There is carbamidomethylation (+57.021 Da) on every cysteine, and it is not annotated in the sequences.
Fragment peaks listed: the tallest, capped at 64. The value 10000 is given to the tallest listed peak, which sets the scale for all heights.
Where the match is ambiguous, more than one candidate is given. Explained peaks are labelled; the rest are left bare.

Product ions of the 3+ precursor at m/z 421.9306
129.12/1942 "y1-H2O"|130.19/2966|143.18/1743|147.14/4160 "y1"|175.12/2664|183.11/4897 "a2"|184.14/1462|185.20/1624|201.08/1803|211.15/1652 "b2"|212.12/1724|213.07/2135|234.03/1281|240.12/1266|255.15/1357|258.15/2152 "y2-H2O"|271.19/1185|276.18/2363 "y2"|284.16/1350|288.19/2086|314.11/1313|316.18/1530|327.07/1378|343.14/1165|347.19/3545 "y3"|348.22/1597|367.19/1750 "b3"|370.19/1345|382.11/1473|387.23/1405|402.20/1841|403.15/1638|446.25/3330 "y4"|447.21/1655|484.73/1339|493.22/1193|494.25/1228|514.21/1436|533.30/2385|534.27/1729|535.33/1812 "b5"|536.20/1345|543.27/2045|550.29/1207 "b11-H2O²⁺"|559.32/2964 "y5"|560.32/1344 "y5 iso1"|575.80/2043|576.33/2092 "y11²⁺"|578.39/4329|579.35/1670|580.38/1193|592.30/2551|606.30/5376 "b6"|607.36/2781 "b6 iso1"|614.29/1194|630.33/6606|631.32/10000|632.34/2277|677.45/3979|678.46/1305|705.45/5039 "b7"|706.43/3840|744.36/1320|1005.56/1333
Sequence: LPRPAAVLVAEK, probability 0.99
Monoisotopic mass: 1262.7711 Da
Protein: Diaminopimelate decarboxylase (lysA, Q112C4)
Protein positions: 432-443
Species: Trichodesmium erythraeum

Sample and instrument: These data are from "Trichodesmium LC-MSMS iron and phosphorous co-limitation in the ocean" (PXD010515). The analysed material came from Trichodesmium erythraeum IMS101. Experimental condition: strain: IMS101. The digesting enzyme was trypsin. The mass spectrometer was Orbitrap Fusion. Fragment tolerance: 0.5 m/z.